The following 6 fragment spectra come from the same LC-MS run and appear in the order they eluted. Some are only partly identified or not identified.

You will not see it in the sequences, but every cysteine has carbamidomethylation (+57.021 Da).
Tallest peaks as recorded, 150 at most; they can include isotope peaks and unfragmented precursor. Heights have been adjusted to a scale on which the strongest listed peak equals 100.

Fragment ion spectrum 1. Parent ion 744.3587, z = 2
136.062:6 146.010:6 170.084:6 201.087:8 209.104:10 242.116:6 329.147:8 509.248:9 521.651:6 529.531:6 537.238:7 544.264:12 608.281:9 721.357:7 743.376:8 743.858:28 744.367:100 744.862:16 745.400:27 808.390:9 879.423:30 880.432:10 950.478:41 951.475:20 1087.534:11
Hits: {"TDSDFLSLSWMGK as its M+1 isotope": "45%"}
Measured neutral mass: 1486.703 Da (M+1 peak)
Fragment ions: {"879.42": "b(8)", "880.43": "b(8) isotope", "808.39": "y(7)", "608.28": "y(5)", "721.36": "y(6)"}

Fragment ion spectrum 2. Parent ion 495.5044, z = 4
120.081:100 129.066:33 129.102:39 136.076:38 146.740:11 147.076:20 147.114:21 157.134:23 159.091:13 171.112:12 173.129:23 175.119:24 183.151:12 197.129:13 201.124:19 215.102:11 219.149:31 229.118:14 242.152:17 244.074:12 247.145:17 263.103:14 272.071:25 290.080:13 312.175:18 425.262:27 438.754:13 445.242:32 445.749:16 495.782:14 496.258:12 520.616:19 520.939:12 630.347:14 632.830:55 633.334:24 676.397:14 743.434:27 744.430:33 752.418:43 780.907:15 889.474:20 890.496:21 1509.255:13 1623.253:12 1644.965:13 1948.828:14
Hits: {"ECLQALDFLHGNGVIHR": "90%"}
PTMs: only the fixed ones
Chemical formula: C86H135N27O25S
Share of listed intensity explained: 37%
Measured neutral mass: 1977.988 Da
Order not shown by the fragments: E1-C2, L3-L6, D7-L9, G11-V14
Fragment ions: {"120.08": "immonium F", "632.83": "y(11)²⁺", "752.42": "y(7)", "445.24": "y(8)²⁺", "425.26": "y(3)", "272.07": "b(2)-H2O", "175.12": "y(1)", "633.33": "y(11)²⁺ isotope", "889.47": "y(8)", "312.18": "y(2)", "290.08": "b(2)"}

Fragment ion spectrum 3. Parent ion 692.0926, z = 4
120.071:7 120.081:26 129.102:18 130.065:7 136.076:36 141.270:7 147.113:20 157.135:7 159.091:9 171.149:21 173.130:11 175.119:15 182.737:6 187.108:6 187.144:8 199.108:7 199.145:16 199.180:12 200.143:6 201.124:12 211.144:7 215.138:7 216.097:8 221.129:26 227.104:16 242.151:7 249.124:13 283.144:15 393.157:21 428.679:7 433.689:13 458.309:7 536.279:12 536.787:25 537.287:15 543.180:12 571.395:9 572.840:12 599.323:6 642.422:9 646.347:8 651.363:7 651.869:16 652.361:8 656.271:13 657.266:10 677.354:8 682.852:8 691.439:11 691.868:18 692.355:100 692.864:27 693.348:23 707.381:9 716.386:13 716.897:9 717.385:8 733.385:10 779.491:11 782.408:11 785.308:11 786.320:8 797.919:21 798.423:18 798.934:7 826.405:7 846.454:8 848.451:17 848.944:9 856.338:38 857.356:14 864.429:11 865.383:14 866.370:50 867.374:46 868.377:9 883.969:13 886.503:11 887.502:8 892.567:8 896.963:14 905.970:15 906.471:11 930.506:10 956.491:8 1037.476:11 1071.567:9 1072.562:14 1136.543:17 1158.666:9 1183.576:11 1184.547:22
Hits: {"HCMNLEAVNTYEGTHDIHALILGR as its M+1 isotope": "90%", "HCMNLEAVN[Deamidated]TYEGTHDIHALILGR": "10%"}
Either deamidation, or the instrument picked a heavier isotope.
PTMs: only the fixed ones
Chemical formula: C118H186N36O37S2
Share of listed intensity explained: 24%
Measured neutral mass: 2764.341 Da (M+1 peak)
Order not shown by the fragments: H1-N4, V8-N9, G13-T14, H15-D16, I21-G23
Fragment ions, taking the likeliest candidate: {"856.34": "b(7)", "136.08": "immonium Y", "393.16": "b(6)²⁺", "797.92": "y(14)²⁺", "798.42": "y(14)²⁺ isotope", "848.45": "y(15)²⁺", "651.87": "y(12)²⁺", "175.12": "y(1)", "896.96": "y(16)-NH3²⁺", "656.27": "b(5)", "716.39": "y(13)²⁺", "543.18": "b(4)", "572.84": "y(10)²⁺", "779.49": "y(7)", "785.31": "b(6)", "571.40": "y(5)", "707.38": "y(13)-H2O²⁺", "642.42": "y(6)", "892.57": "y(8)", "428.68": "b(7)²⁺", "458.31": "y(4)"}

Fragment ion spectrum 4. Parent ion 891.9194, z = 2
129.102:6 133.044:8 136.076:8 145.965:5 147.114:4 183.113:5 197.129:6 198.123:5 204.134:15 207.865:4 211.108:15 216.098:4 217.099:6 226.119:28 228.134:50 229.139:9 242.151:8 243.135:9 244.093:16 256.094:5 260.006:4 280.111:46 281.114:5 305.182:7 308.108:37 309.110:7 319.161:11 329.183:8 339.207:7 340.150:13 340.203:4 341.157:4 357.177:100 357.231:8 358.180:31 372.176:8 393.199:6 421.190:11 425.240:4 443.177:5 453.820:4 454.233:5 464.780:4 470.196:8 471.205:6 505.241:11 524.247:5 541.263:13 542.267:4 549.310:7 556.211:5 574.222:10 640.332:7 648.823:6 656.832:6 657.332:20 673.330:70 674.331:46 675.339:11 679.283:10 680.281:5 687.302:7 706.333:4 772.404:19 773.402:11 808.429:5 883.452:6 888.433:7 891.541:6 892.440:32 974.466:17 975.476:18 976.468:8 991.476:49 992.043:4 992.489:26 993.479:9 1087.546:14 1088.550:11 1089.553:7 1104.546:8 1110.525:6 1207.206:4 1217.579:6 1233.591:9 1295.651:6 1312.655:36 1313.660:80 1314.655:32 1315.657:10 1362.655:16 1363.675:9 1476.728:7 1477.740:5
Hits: {"CFIEEIPDETMITGK": "90%"}
PTMs: only the fixed ones
Chemical formula: C77H123N17O27S2
Share of listed intensity explained: 29%
Measured neutral mass: 1781.824 Da
Order not shown by the fragments: C1-F2, P7-T10, M11-I12
Fragment ions: {"991.48": "y(9)", "280.11": "a(2)", "308.11": "b(2)", "992.49": "y(9) isotope", "975.48": "y(9)-NH3 isotope", "974.47": "y(9)-NH3", "1362.66": "y(12)", "204.13": "y(2)", "1087.55": "y(10)-NH3", "1088.55": "y(10)-NH3 isotope", "421.19": "b(3)", "574.22": "PDETM internal", "679.28": "b(5)", "1233.59": "y(11)", "1104.55": "y(10)", "133.04": "a(1)", "372.18": "IEE internal", "305.18": "y(3)", "549.31": "y(5)", "309.11": "b(2) isotope", "1089.55": "y(10)-NH3 2nd isotope", "687.30": "PDETMI internal", "393.20": "a(3)", "129.10": "y(1)-H2O", "680.28": "b(5) isotope", "443.18": "PDET internal", "281.11": "a(2) isotope", "147.11": "y(1)"}

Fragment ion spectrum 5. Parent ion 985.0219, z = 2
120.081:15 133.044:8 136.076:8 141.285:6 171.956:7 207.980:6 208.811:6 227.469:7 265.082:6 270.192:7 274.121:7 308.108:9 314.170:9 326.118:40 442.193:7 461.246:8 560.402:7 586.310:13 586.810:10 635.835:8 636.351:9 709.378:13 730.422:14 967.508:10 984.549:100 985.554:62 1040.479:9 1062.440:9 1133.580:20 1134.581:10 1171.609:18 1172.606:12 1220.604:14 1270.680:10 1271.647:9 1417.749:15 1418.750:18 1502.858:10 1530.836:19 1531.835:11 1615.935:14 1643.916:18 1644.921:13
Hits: {"LRPLSYPQTDVFLICF": "90%"}
PTMs: only the fixed ones
Chemical formula: C93H141N21O24S
Share of listed intensity explained: 45%
Measured neutral mass: 1968.029 Da
Order not shown by the fragments: L1-R2, P3-Y6, P7-D10, C15-F16
Fragment ions: {"326.12": "y(2)", "1530.84": "b(13)", "1171.61": "b(10)", "1418.75": "b(12) isotope", "1643.92": "b(14)", "120.08": "immonium F", "1417.75": "b(12)", "730.42": "b(6)", "1644.92": "b(14) isotope", "586.31": "b(10)²⁺", "709.38": "b(12)²⁺", "1172.61": "b(10) isotope", "1531.84": "b(13) isotope", "1270.68": "b(11)", "586.81": "b(10)²⁺ isotope", "308.11": "y(2)-H2O", "136.08": "immonium Y", "133.04": "immonium C(cam)", "442.19": "PQTD internal", "270.19": "b(2)", "274.12": "IC internal"}

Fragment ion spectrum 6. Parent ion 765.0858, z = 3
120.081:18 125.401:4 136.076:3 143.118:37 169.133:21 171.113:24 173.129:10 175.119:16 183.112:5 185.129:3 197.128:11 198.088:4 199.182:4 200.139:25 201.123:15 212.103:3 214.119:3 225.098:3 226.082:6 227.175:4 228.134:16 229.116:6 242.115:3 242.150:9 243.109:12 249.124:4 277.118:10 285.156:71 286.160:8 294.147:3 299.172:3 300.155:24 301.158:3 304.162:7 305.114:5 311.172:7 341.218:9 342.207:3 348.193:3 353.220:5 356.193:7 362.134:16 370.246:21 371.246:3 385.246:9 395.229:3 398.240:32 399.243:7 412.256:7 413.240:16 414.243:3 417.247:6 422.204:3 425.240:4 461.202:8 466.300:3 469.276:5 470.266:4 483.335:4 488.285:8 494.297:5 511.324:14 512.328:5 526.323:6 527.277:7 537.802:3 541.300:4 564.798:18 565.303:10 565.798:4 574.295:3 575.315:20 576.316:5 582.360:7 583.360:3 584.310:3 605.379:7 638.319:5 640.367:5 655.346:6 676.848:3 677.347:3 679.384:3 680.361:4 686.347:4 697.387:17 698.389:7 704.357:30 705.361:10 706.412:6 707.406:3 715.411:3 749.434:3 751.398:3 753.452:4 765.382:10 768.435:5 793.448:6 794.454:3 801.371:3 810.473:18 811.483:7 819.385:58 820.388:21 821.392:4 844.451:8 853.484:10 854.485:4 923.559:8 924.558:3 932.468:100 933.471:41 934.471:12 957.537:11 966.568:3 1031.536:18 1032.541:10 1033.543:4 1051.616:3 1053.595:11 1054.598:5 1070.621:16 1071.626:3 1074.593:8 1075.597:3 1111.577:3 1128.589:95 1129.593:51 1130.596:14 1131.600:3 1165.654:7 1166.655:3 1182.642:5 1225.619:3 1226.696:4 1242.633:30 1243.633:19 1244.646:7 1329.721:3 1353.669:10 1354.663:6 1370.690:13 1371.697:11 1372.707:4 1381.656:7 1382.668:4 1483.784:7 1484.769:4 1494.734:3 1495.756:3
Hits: {"LDNALLGLLGQKHRMDTLER": "90%"}
PTMs: none
Chemical formula: C98H169N31O30S
Share of listed intensity explained: 12%
Measured neutral mass: 2292.236 Da
Order not shown by the fragments: L1-D2, N3-L5, G10-T17
Fragment ions: {"810.47": "b(8)", "697.39": "b(7)", "175.12": "y(1)", "201.12": "a(2)", "1370.69": "y(11)", "1371.70": "y(11) isotope", "1353.67": "y(11)-NH3", "923.56": "b(9)", "811.48": "b(8) isotope", "527.28": "b(5)", "1483.78": "y(12)", "304.16": "y(2)", "698.39": "b(7) isotope", "1354.66": "y(11)-NH3 isotope", "417.25": "y(3)", "793.45": "b(8)-NH3", "229.12": "b(2)", "640.37": "b(6)", "680.36": "b(7)-NH3", "1372.71": "y(11) 2nd isotope", "677.35": "y(11)-NH3²⁺", "584.31": "y(9)-H2O²⁺", "794.45": "b(8)-NH3 isotope", "676.85": "y(11)-H2O²⁺", "679.38": "b(7)-H2O", "924.56": "b(9) isotope"}

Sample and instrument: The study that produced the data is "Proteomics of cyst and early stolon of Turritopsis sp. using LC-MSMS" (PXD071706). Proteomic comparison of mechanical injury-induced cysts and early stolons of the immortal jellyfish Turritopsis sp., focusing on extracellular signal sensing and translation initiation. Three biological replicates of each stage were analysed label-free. Sample details: organism: Turritopsis sp; material: early stolon; treatment: mechanical injury. Digestion protease: trypsin. The mass spectrometer used was LTQ Orbitrap, with HCD as the fragmentation method.